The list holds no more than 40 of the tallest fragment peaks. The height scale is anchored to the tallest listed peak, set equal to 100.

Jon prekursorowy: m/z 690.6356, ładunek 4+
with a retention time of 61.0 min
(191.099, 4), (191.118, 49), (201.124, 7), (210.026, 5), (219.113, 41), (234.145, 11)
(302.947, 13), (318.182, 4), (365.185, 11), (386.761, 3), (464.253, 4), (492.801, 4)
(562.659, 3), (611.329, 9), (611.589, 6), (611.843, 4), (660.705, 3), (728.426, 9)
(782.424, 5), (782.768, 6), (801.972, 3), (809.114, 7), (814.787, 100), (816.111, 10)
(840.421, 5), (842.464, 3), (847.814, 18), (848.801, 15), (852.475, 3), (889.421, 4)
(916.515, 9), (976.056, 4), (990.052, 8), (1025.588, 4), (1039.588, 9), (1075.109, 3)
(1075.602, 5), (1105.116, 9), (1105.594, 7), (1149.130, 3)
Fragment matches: 234.145 y2 +SK, 365.185 y3 +M, 464.253 y4 +V, 611.329 y5 +F, 840.421 y7 +TQ, 782.424 y22(3+), 814.787 y23(3+) +P, 847.814 y24(3+) +V, 219.113 b2 +AF, 318.182 b3 +V, 1075.109 b21(2+), 191.118 a2, 1075.602 b21(2+) 13C
First choice: AFVPAKRPIAARPSPGGVFTQFVMSK (strong, 90%)
Molecular formula: C128H203N35O31S; Monoisotopic mass: 2758.5105 Da; Intensity explained: 61%; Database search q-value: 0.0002; Protein: MAX gene-associated protein (MGA, Q8IWI9); Protein positions: 1520-1545; Species: Homo sapiens; Neutral mass: 2758.513 Da; Residues whose order the peaks leave open: A1-F2, A5-F19, T20-Q21, S25-K26

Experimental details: Sample from Homo sapiens. For digestion, trypsin was used. Acquired on Q Exactive HF with HCD.